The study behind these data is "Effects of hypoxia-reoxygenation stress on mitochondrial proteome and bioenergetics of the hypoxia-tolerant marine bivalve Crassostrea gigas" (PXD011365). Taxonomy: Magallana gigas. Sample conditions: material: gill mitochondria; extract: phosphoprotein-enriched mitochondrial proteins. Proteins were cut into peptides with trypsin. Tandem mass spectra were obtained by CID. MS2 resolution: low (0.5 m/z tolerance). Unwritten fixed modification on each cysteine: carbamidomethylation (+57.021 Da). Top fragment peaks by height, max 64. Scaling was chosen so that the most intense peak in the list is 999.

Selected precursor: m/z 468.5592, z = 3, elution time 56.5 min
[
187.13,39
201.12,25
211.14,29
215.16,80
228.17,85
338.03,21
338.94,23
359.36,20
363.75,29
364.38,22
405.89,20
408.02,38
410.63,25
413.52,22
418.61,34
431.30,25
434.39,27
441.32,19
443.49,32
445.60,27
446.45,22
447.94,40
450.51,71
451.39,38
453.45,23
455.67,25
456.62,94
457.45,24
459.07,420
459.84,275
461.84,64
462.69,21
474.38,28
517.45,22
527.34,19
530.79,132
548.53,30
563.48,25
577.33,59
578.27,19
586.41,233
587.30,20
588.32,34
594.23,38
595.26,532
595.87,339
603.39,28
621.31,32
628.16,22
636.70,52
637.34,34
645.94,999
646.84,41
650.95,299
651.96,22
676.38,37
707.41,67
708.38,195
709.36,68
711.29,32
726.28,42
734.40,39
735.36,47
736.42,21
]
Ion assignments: 645.94 y11++, 595.26 y10++, 586.41 y10-H2O++, 530.79 y9++, 215.16 b2, 594.23 b5, 711.29 y6
Call: ITELHVDGMTCK
Reliability: 0.99
PTMs: only the fixed ones | Theoretical neutral mass: 1402.6585 Da | Explained intensity: 38%